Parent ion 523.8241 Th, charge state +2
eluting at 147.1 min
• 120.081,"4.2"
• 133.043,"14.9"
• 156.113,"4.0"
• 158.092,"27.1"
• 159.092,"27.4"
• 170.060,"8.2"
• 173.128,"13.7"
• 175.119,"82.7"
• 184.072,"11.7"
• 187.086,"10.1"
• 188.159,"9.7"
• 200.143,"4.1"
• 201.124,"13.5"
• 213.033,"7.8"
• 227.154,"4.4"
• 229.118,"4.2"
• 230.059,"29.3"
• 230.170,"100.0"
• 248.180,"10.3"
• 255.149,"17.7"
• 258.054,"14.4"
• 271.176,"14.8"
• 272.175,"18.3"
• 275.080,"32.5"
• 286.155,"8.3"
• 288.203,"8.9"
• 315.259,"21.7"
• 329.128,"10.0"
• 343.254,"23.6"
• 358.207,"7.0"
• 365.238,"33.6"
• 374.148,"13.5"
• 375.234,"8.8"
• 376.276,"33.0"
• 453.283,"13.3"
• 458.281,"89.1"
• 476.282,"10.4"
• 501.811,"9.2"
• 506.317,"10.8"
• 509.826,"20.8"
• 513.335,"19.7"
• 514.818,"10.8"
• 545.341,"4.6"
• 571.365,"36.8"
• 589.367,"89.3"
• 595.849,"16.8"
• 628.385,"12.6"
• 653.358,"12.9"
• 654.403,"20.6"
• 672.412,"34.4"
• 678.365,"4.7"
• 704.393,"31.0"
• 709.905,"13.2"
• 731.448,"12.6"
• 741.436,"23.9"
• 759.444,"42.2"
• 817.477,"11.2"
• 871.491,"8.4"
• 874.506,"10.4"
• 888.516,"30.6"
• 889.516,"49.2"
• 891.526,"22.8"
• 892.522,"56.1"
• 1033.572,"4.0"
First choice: [TMT6plex]-LDITSIR
Conf.: leaning, 65%
Not ruled out: [TMT6plex]-IDLTSLR (doubtful, 30%)
Observed mass: 1045.634 Da
Peak annotations, taking the likeliest candidate:
m/z 175.119: y(1) +R
m/z 288.203: y(2) +I
m/z 375.234: y(3) +S
m/z 476.282: y(4) +T
m/z 589.367: y(5) +I
m/z 704.393: y(6) +D
m/z 343.254: b(1) +[TMT6plex]-L
m/z 458.281: b(2) +D
m/z 571.365: b(3) +I
m/z 672.412: b(4) +T
m/z 759.444: b(5) +S
m/z 158.092: y(1)-NH3
m/z 271.176: y(2)-NH3
m/z 358.207: y(3)-NH3
m/z 654.403: b(4)-H2O
m/z 741.436: b(5)-H2O
m/z 315.259: a(1)
m/z 731.448: a(5)
m/z 514.818: precursor-H2O++
m/z 173.128: int. SI-CO
m/z 201.124: int. SI
m/z 229.118: int. DI
m/z 230.170: tag ion

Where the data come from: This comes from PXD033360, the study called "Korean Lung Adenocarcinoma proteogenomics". The sample was prepared from Homo sapiens. Recorded for this sample: material: lung tissue; clinical group: never-smoker lung adenocarcinoma without EGFR or ALK alteration; extract: tryptic peptides, high-pH reversed-phase fraction, global proteome; fraction: 11. Digestion: trypsin. Fragmentation: HCD; instrument: Q Exactive.